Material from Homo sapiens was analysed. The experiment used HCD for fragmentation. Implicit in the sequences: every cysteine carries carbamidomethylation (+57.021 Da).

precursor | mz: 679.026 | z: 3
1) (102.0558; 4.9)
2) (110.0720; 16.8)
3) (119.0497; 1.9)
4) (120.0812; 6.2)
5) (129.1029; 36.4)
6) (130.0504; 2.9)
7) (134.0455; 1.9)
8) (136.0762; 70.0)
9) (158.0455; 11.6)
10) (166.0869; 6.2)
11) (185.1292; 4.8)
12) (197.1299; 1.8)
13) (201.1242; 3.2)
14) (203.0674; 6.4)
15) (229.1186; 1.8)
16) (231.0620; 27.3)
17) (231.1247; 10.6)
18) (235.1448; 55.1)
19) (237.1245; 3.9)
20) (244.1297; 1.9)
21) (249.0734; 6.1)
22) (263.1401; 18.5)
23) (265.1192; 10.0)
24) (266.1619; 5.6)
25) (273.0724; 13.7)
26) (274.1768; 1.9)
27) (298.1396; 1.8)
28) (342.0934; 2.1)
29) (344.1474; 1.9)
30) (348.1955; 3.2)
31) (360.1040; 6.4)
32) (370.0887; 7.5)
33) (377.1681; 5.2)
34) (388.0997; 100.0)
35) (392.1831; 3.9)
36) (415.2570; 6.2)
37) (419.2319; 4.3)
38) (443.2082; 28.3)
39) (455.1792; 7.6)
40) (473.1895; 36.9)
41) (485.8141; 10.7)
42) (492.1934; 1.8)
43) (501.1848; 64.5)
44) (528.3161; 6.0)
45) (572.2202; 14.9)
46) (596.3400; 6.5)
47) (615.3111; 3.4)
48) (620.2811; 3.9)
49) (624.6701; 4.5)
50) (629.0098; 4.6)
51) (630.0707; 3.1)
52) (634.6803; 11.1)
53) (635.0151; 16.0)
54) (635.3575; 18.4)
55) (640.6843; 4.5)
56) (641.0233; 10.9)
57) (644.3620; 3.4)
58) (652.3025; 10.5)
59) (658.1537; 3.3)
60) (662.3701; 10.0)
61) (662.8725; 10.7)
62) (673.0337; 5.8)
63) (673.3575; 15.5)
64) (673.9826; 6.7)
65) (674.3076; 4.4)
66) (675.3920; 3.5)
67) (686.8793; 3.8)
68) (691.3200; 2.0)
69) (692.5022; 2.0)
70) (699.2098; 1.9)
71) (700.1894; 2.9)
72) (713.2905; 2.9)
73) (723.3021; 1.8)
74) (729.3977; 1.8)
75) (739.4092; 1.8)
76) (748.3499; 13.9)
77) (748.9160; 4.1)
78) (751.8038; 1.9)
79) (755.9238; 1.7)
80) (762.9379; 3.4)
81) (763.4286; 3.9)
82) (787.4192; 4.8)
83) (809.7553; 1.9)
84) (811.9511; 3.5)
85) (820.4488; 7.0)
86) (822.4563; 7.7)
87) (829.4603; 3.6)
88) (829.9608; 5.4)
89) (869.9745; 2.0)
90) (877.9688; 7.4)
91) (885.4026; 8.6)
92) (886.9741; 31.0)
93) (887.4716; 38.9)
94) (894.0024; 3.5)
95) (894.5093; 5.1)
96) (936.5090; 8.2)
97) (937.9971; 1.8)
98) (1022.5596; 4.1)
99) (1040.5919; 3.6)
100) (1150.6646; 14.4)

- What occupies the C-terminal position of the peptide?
  Aspartate (D)

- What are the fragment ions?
  imm(Y) (136.0762); a2 (235.1448); y15++ isotope (887.4716); y15++ (886.9741); y8++ (443.2082); y2-H2O (231.0620); b2 (263.1401); b10-H2O++ (635.3575); imm(H) (110.0720); p-NH3+++ (673.3575); b9 (1150.6646); y7 (748.3499); y8 (885.4026); y16++ (936.5090); y14++ (822.4563); y15-H2O++ (877.9688); imm(F) (120.0812); y2 (249.0734); p-H2O+++ (673.0337); b14++ (829.9608); y3 (377.1681); b15++ isotope (894.5093); imm(E) (102.0558); y16+++ (624.6701); y6-NH3 (674.3076); b8 (1022.5596); y13++ (748.9160); b3 (392.1831); b13-H2O++ (763.4286); y5 (620.2811); b15++ (894.0024); b10++ (644.3620); y6 (691.3200); y1 (134.0455); y4 (492.1934)

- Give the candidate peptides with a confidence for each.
  YVEFTRILKHGAKDKDD
ID confidence: confident, 99%
Other candidates: none